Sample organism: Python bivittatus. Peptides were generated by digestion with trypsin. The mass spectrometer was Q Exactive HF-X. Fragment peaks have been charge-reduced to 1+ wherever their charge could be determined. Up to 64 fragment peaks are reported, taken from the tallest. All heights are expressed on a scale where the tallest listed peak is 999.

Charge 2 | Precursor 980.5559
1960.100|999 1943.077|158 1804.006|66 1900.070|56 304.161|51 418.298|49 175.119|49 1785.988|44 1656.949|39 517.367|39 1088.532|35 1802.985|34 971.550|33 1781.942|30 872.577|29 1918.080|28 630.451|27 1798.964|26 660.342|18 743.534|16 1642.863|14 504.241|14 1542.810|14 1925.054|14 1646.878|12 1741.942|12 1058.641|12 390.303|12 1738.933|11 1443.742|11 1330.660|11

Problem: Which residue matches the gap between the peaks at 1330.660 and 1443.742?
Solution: Taking the difference yields 113.082, in agreement with leucine or isoleucine (L/I), residue mass 113.084.

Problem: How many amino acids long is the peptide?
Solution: Length: 14 residues.

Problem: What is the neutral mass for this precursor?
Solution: The value is 1959.097 Da, the product of (m/z − 1.00728) and 2.

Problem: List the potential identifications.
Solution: (tmtpro)-LVILEGELERAEER
Confidence in the match: very high, 99%

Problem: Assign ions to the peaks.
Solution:
mz,ion
175.12,y1
304.16,y2
504.24,y4
660.34,y5
1088.53,y9
1330.66,y11
1443.74,y12
1542.81,y13
418.30,b1
517.37,b2
630.45,b3
743.53,b4
872.58,b5
1058.64,b7
1656.95,b12
1785.99,b13
390.30,a1
971.55,precursor-H2O²⁺
1960.10,precursor

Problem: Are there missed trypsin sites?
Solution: After R10; 1 in total.